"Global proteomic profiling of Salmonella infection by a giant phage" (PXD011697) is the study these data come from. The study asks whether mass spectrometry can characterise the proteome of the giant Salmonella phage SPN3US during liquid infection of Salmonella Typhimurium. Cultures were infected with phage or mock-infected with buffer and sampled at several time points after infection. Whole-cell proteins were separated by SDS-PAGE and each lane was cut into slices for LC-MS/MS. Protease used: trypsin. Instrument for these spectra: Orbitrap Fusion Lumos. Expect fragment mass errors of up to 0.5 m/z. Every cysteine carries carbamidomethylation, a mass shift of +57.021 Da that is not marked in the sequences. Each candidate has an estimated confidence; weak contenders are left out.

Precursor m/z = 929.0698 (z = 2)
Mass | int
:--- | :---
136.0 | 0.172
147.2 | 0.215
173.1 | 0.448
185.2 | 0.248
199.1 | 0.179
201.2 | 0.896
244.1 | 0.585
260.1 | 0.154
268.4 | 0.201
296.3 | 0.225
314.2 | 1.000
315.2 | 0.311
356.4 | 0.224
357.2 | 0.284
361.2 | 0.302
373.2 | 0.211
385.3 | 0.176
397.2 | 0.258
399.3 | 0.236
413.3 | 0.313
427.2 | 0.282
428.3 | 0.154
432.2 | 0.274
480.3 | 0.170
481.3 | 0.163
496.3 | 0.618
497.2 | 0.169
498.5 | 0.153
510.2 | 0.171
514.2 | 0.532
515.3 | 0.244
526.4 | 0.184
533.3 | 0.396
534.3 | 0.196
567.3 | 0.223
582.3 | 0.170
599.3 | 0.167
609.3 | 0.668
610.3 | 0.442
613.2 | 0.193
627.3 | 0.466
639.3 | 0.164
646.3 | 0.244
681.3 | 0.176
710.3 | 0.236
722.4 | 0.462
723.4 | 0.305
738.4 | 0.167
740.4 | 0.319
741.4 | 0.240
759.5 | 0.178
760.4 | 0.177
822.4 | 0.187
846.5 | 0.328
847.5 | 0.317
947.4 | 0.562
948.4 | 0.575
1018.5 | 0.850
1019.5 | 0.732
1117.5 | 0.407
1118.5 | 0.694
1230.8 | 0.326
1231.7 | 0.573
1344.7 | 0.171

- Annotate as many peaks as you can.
  y1 147.2, a2 173.1, b2 201.2, y2 260.1, b3-H2O 296.3, b3 314.2, a4 357.2, y3 361.2, b4 385.3, y4 432.2, b5-H2O 496.3, b5-H2O isotope 497.2, y10++ 510.2, b5 514.2, b5 isotope 515.3, y5 533.3, a6 599.3, b6-H2O 609.3, b6 627.3, y6 646.3, b7-H2O 722.4, b7 740.4, y7 759.5, y8 846.5, y9 947.4, y10 1018.5, y11 1117.5, y12 1230.8

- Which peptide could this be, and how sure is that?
  TVLAELLVATSLLTATLK
Confidence: confident, 99%

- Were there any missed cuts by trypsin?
  No, none.

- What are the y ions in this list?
  y1, y2, y3, y4, y5, y6, y7, y8, y9, y10, y11 and y12.

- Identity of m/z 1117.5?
  m/z 1117.5 is due to y11, that is, the last 11 residues (VATSLLTATLK), charge 1+.